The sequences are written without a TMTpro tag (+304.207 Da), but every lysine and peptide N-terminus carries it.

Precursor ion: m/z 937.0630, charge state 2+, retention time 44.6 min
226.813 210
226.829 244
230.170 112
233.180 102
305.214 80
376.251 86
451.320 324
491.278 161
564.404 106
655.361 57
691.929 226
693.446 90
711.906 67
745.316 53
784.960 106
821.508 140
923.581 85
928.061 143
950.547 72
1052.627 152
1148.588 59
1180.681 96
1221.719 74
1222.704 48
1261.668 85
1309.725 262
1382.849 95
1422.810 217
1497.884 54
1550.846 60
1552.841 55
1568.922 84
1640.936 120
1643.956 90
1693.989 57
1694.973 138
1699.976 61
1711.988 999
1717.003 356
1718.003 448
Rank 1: ADKEQEIK (prob. 99%)
Chemical formula: C64[13C]21H144N14[15N]6O25 | Calculated monoisotopic mass: 1872.1138 Da | Explained intensity: 41% | Cleavages seen: 7 of 7 | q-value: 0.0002 | Protein: Large ribosomal subunit protein uL10 (rplJ, Q6MJ05) | Residues whose order the peaks leave open: none
Marked peaks: 305.214: intact tag, 376.251: b1, 451.320: y1, 491.278: b2, 564.404: y2, 655.361: b6^2, 691.929: y6^2, 693.446: y3, 711.906: b7^2, 821.508: y4, 923.581: b3, 928.061: precursor-H2O^2, 950.547: y5, 1052.627: b4, 1180.681: b5, 1309.725: b6, 1382.849: y6, 1422.810: b7, 1497.884: y7

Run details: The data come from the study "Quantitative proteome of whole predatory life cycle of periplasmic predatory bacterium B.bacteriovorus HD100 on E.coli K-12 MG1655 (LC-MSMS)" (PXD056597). The sample was prepared from Bdellovibrio bacteriovorus HD100. Experimental condition: strain: HD100 and K-12 MG1655; material: cell pellet; genotype: wild type; medium: Ca/HEPES buffer. The sample was digested using trypsin. The peptides were measured on Orbitrap Fusion Lumos.